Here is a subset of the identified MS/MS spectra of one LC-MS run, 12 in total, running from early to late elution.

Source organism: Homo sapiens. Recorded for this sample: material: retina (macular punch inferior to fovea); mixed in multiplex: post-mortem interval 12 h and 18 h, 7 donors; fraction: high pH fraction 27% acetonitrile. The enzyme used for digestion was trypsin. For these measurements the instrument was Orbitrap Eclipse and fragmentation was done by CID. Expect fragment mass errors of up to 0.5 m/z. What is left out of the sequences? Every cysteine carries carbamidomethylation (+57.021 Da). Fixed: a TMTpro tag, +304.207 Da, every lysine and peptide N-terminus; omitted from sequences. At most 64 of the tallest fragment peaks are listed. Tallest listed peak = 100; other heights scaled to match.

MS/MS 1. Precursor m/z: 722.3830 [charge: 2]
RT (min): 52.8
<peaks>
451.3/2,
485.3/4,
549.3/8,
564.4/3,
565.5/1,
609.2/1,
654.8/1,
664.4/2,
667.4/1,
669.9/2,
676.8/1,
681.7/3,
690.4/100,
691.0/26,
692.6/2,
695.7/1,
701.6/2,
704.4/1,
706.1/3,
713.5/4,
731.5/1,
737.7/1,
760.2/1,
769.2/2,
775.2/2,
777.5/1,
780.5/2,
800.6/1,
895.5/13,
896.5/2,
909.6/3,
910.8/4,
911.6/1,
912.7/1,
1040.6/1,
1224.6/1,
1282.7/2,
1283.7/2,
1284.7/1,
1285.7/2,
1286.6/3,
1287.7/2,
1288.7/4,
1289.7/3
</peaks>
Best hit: SQFLDLNM(ox)R (prob. 90%)
Peak assignments:
- y4+, 549.3
- y5+, 664.4
- precursor-H2O++, 713.5
- b4+, 780.5
- b5+, 895.5
- b5+ isotope, 896.5

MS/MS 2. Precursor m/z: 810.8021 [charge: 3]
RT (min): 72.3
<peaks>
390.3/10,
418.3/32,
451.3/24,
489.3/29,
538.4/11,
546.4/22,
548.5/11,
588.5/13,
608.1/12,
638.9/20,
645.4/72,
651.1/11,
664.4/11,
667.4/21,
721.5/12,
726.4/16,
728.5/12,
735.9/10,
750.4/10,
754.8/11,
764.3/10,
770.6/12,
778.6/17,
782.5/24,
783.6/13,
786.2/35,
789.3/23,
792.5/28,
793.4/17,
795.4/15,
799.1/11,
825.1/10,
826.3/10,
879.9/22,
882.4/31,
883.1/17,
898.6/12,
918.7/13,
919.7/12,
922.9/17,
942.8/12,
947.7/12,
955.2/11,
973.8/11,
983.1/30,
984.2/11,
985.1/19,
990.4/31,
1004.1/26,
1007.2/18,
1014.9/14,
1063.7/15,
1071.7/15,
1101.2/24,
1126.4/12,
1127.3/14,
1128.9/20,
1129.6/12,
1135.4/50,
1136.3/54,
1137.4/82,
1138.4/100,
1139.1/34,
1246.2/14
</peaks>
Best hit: LEEELANLKDESK (prob. 99%)
Peak assignments:
- a1+, 390.3
- b1+, 418.3
- y1+, 451.3
- y2+, 538.4
- y6++, 664.4
- y3+, 667.4
- y7++, 721.5
- y4+, 782.5
- y4+ isotope, 783.6
- b9++, 825.1
- b10++, 882.4
- b5+, 918.7
- y11++, 942.8
- b12++, 990.4
- y12++, 1007.2

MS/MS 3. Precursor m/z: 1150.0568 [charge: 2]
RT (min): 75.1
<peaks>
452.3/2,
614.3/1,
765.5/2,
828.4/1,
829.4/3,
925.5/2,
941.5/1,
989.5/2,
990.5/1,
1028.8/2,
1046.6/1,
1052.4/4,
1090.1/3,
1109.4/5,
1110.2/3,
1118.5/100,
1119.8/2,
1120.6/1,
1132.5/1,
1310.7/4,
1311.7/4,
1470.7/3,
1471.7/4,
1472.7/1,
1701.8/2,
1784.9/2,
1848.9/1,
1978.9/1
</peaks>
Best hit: FM(ox)TECPSGQLTLYEFR (prob. 90%)
Peak assignments:
- b1+, 452.3
- y4+, 614.3
- y6+, 828.4
- b4+, 829.4
- y7+, 941.5
- b5+, 989.5
- b5+ isotope, 990.5
- y11+, 1310.7
- y11+ isotope, 1311.7
- y12+, 1470.7
- b10+, 1471.7
- b10+ isotope, 1472.7
- b13+, 1848.9

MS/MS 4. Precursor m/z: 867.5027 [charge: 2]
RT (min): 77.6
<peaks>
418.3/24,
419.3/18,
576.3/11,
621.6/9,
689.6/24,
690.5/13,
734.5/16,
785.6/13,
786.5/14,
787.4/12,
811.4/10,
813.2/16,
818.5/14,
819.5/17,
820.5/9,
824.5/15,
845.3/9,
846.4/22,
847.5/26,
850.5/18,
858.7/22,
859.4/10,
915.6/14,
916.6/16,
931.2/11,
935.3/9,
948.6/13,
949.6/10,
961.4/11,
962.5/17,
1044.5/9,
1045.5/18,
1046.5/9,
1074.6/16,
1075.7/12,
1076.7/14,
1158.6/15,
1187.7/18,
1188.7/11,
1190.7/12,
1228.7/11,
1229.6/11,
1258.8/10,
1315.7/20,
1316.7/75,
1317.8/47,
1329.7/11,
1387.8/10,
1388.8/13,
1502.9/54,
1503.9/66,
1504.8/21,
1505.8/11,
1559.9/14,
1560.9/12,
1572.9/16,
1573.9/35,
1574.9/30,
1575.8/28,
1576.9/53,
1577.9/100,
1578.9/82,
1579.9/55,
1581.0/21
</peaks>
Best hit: LELQSLLSEELR (prob. 90%)
Peak assignments:
- b1+, 418.3
- a5+, 847.5
- precursor-H2O++, 858.7
- y7+, 859.4
- y9+, 1074.6
- y9+ isotope, 1075.7
- y10+, 1187.7
- y11+, 1316.7
- b11+, 1559.9
- b11+ isotope, 1560.9

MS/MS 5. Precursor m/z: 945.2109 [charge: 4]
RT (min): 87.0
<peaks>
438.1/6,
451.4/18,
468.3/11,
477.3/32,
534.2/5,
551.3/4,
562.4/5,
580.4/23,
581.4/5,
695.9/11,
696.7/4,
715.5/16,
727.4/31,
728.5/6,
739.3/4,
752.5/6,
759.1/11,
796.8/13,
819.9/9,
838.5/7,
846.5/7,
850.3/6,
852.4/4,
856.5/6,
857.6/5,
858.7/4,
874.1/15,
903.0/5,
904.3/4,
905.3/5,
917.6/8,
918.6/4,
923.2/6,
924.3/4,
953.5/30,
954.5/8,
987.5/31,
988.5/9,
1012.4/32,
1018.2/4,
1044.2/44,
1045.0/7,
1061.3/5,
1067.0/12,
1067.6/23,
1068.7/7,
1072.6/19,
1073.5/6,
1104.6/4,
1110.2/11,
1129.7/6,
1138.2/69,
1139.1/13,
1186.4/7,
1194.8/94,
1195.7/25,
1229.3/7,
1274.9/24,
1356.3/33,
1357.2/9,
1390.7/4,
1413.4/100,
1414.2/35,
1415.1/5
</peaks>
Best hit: VDILENQTMDNHMQLGMICYNPEFEK (prob. 99%)
Peak assignments:
- y1+, 451.4
- y5++, 477.3
- y2-H2O+, 562.4
- y2+, 580.4
- y2+ isotope, 581.4
- y8++, 695.9
- y3+, 727.4
- y3+ isotope, 728.5
- y9++, 752.5
- y4-H2O+, 838.5
- y12++, 903.0
- y5+, 953.5
- y5+ isotope, 954.5
- b14++, 987.5
- b15++, 1044.2
- y6+, 1067.6
- y6+ isotope, 1068.7
- b16++, 1072.6
- b17++, 1138.2
- b18++, 1194.8
- b19++, 1274.9
- b20++, 1356.3
- y8+, 1390.7
- b21++, 1413.4

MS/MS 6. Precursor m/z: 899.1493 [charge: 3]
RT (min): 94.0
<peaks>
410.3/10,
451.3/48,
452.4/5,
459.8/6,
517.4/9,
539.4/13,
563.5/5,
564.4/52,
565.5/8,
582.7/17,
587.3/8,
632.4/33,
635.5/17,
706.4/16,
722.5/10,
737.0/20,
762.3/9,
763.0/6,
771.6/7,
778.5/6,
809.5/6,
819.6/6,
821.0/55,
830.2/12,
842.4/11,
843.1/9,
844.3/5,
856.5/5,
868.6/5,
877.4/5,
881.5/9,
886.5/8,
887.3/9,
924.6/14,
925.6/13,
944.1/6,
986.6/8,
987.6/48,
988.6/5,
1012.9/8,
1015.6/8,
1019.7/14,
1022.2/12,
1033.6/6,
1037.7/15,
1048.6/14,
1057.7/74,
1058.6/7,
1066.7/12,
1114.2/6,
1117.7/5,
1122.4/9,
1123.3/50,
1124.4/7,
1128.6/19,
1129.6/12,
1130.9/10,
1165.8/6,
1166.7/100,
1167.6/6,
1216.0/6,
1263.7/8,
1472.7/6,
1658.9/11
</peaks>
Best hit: VDDFSFIDQTSVLDSSALK (prob. 99%)
Peak assignments:
- y1+, 451.3
- y1+ isotope, 452.4
- y2+, 564.4
- y2+ isotope, 565.5
- y3+, 635.5
- y4+, 722.5
- b10++, 737.0
- b11-H2O++, 771.6
- y5+, 809.5
- b12-H2O++, 821.0
- b12++, 830.2
- b5+, 868.6
- b13++, 886.5
- y6+, 924.6
- b14++, 944.1
- b15++, 987.6
- b6+, 1015.6
- y7-H2O+, 1019.7
- b16-H2O++, 1022.2
- y7+, 1037.7
- b17-H2O++, 1057.7
- b17++, 1066.7
- b18-H2O++, 1114.2
- b18++, 1123.3
- b7+, 1128.6
- b7+ isotope, 1129.6
- b10+, 1472.7
- b12+, 1658.9

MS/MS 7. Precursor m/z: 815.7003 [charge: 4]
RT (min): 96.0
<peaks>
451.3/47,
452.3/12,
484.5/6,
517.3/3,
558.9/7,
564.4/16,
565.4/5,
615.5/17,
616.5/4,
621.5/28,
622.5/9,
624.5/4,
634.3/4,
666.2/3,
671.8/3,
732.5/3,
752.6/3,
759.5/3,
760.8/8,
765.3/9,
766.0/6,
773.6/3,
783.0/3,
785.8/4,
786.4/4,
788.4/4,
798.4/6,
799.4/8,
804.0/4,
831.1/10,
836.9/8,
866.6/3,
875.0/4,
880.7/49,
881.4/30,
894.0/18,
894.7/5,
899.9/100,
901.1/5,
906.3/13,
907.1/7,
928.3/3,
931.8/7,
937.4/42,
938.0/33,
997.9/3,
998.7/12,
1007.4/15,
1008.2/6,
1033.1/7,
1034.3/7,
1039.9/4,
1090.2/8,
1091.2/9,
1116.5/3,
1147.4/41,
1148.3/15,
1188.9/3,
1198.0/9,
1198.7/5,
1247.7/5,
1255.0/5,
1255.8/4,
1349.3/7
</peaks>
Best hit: EQGIDGETLPLLTEEHLLTNMGLK (prob. 99%)
Peak assignments:
- y1+, 451.3
- y1+ isotope, 452.3
- y2+, 564.4
- y2+ isotope, 565.4
- y3+, 621.5
- y3+ isotope, 622.5
- b4+, 732.5
- y4+, 752.6
- y5+, 866.6
- y21+++, 881.4
- y15++, 1007.4
- b8-H2O+, 1116.5
- b18++, 1147.4
- b19++, 1198.0
- b9+, 1247.7

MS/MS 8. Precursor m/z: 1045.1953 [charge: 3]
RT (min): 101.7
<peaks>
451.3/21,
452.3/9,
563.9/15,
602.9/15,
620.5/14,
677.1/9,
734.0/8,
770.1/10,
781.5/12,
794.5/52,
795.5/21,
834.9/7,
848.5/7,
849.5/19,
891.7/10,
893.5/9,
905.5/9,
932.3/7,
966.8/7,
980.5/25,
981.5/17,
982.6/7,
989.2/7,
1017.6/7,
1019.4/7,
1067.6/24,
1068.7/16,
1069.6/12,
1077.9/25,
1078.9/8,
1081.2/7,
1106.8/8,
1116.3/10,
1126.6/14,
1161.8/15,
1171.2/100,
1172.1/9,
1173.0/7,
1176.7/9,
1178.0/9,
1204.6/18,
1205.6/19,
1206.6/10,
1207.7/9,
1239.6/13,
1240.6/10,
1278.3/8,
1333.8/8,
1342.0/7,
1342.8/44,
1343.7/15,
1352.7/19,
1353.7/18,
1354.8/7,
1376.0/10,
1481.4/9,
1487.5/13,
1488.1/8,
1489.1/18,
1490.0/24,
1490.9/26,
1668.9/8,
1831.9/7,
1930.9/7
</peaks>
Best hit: FSELSEELLWEYVHSGEPMDK (prob. 99%)
Peak assignments:
- y1+, 451.3
- b7++, 563.9
- y8++, 602.9
- b8++, 620.5
- b9++, 677.1
- y10++, 734.0
- b10++, 770.1
- b4+, 781.5
- y4+, 794.5
- y4+ isotope, 795.5
- b11++, 834.9
- y12++, 891.7
- y5-H2O+, 905.5
- y6+, 980.5
- y6+ isotope, 981.5
- y7+, 1067.6
- y7+ isotope, 1068.7
- b15++, 1077.9
- b7+, 1126.6
- b17-H2O++, 1161.8
- y8+, 1204.6
- b8+, 1239.6
- b8+ isotope, 1240.6
- b9+, 1352.7
- b9+ isotope, 1353.7

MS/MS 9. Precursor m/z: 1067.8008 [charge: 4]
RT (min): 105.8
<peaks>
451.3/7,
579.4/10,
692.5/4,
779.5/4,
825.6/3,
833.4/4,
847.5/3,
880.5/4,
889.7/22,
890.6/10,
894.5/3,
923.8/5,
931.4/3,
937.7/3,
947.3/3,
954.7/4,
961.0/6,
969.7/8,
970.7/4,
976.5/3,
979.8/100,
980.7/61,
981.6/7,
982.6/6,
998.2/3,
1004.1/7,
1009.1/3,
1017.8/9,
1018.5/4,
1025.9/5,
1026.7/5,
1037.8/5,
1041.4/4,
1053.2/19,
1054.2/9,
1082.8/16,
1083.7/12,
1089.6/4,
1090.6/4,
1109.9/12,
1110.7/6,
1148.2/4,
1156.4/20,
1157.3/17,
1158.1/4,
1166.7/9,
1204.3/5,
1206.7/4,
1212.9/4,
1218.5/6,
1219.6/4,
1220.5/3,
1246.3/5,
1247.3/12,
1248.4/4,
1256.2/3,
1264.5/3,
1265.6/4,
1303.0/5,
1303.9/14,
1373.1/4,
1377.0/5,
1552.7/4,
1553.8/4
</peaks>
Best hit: DGQEIELECGTQLCLLFPPDESIDLYQVIHK (prob. 90%)
Peak assignments:
- y1+, 451.3
- b5+, 847.5
- b13++, 889.7
- b6+, 976.5
- y14++, 979.8
- y15++, 1053.2
- b16++, 1082.8
- b7+, 1089.6
- y16++, 1109.9
- b17++, 1156.4
- b8+, 1218.5
- b8+ isotope, 1219.6
- y18++, 1246.3

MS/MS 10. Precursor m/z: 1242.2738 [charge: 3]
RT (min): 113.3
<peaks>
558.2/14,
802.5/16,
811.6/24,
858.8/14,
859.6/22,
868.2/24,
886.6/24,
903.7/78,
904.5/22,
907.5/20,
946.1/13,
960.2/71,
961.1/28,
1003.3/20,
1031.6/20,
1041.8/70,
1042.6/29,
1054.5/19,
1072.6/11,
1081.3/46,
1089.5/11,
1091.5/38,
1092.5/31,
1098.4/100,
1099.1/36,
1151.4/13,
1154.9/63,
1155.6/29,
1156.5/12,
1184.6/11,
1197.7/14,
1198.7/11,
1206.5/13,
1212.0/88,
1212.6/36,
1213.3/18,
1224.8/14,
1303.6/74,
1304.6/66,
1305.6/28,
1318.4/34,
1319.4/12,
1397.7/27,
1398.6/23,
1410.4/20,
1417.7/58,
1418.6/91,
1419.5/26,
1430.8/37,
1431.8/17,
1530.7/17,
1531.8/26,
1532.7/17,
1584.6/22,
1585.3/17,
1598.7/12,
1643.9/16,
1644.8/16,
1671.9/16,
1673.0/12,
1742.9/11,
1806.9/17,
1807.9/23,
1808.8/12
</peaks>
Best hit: DEDQDYIVDHSIAIYLLNPDGLFTDYYGR (prob. 90%)
Peak assignments:
- y4+, 558.2
- b11++, 811.6
- b12++, 868.2
- b13++ or y15++, 903.7
- b5+, 907.5
- b14++, 960.2
- b15++, 1041.8
- y9+, 1091.5
- y9+ isotope, 1092.5
- b16++, 1098.4
- b17++, 1154.9
- y10+, 1206.5
- b18++, 1212.0
- y21-H2O++, 1213.3
- y11+, 1303.6
- y11+ isotope, 1304.6
- b9+, 1397.7
- b9+ isotope, 1398.6
- y12+, 1417.7
- y13+, 1530.7
- b25++, 1584.6
- y14+, 1643.9
- y14+ isotope, 1644.8
- y15+, 1806.9
- y15+ isotope, 1807.9

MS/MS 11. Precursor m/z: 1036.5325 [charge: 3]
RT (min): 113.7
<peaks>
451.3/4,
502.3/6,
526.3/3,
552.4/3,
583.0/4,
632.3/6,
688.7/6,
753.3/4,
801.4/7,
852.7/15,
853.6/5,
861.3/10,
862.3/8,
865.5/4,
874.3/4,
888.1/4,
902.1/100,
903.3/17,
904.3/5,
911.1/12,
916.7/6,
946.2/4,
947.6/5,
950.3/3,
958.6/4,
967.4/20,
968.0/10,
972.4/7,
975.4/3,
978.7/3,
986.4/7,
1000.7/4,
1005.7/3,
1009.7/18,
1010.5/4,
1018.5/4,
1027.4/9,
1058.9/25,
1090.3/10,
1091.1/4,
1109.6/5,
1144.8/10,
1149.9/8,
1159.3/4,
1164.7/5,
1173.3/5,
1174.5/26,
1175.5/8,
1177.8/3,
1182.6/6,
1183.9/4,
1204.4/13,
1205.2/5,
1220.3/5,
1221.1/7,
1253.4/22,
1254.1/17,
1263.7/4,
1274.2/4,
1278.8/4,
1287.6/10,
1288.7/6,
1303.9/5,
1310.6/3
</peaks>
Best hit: EVLSGFQVVLEDTVLFPEGGGQPDDR (prob. 90%)
Peak assignments:
- y4+, 502.3
- y8+, 801.4
- b13-H2O++, 852.7
- b13++, 861.3
- b14-H2O++, 902.1
- b14++, 911.1
- b15++, 967.4
- y10+, 1027.4
- b8+, 1164.7
- y11+, 1174.5
- y11+ isotope, 1175.5
- b9+, 1263.7
- y12+, 1287.6
- y12+ isotope, 1288.7

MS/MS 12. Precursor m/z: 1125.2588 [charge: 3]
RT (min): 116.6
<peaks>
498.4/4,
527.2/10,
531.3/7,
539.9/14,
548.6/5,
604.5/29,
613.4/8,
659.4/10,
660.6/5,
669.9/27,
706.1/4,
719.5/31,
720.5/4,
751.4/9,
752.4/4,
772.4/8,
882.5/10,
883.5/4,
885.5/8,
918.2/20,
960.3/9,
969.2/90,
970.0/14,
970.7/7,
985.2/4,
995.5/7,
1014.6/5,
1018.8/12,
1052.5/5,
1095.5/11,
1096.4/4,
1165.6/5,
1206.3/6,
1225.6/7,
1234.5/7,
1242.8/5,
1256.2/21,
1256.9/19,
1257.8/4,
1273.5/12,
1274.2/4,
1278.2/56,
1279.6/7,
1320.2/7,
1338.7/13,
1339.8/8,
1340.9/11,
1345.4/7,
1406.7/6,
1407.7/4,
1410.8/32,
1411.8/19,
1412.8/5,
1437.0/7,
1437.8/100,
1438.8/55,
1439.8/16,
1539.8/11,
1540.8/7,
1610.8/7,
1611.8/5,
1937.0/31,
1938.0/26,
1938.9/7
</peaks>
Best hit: VMSEMLTELVPTQAEPADLELLQELNR (prob. 99%)
Peak assignments:
- y4+, 531.3
- b3-H2O+ or b8-H2O++, 604.5
- y5+, 659.4
- b9++, 669.9
- y12++, 706.1
- b10++, 719.5
- b4+, 751.4
- b4+ isotope, 752.4
- y6+, 772.4
- b5+, 882.5
- b5+ isotope, 883.5
- y7+, 885.5
- b14++, 918.2
- y17-H2O++, 960.3
- y17++, 969.2
- b6+, 995.5
- y8+, 1014.6
- y18++, 1018.8
- y10+, 1242.8
- b9+, 1338.7
- b9+ isotope, 1339.8
- y12+, 1410.8
- y12+ isotope, 1411.8
- b10+, 1437.8
- b10+ isotope, 1438.8
- y13+, 1539.8
- y13+ isotope, 1540.8
- y14+, 1610.8
- y14+ isotope, 1611.8
- y17+, 1937.0
- y17+ isotope, 1938.0